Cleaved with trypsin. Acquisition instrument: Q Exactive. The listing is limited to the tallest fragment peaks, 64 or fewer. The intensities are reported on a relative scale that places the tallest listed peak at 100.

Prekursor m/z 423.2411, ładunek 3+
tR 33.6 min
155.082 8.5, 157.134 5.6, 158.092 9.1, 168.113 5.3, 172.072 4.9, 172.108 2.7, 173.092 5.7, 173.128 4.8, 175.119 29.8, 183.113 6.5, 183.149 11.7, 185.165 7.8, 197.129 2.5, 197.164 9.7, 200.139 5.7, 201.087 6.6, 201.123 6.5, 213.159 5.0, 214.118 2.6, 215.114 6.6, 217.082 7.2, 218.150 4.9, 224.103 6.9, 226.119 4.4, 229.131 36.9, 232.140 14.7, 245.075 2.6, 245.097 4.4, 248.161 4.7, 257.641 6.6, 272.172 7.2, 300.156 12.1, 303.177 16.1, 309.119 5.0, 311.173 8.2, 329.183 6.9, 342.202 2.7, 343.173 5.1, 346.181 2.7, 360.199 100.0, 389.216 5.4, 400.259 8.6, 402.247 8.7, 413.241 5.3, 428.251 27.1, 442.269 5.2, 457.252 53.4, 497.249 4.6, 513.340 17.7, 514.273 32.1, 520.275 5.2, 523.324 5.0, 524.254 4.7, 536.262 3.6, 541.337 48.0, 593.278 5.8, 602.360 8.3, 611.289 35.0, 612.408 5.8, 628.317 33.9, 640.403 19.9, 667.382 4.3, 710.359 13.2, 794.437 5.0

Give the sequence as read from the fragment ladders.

Precursor record: m/z 423.2411 | charge 3+ | neutral mass 1266.701 Da.

The y ions, taken from the C-terminus, build up from water plus a proton (19.018):
y1 175.119: +156.101 = R
y2 232.140: +57.021 = G
y3 303.177: +71.037 = A
y4 360.199: +57.022 = G
y5 457.252: +97.053 = P
y6 514.273: +57.021 = G
y7 628.317: +114.044 = N
Subtracting the last y ion from MH+: 639.39 = residues left unassigned

b series, read from the N-terminus, beginning at a proton (1.007):
b2 200.139: +199.132 = a gap consistent with A + K
b3 329.183: +129.044 = E
b4 428.251: +99.068 = V
b5 541.337: +113.086 = L/I
b6 640.403: +99.066 = V

Combined: [199.132]EVLVNGPGAGR. These steps give only the mass of each gap. Each L may be isoleucine.

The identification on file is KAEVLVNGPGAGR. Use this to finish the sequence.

199.132 = KA (calculated 199.132)
Total: 1266.704 Da calculated, 1266.701 Da from the precursor.

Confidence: near certain
Matched peaks:
- 155.082: internal GP
- 158.092: y1-NH3+
- 172.072: internal NG
- 173.092: internal AE-CO
- 175.119: y1+
- 183.113: b2-NH3+
- 185.165: internal VL-CO
- 200.139: b2+
- 201.087: internal AE
- 213.159: internal VL
- 214.118: internal VN
- 215.114: y2-NH3+
- 226.119: internal PGA
- 229.131: y5++
- 232.140: y2+
- 257.641: y6++
- 300.156: internal AEV
- 303.177: y3+
- 311.173: b3-H2O+
- 329.183: b3+
- 342.202: internal EVL
- 343.173: y4-NH3+
- 360.199: y4+
- 413.241: internal AEVL
- 428.251: b4+
- 457.252: y5+
- 497.249: y6-NH3+
- 513.340: a5+
- 514.273: y6+
- 523.324: b5-H2O+
- 541.337: b5+
- 611.289: y7-NH3+
- 612.408: a6+
- 628.317: y7+
- 640.403: b6+
- 710.359: y8-NH3+
- 794.437: b8-NH3+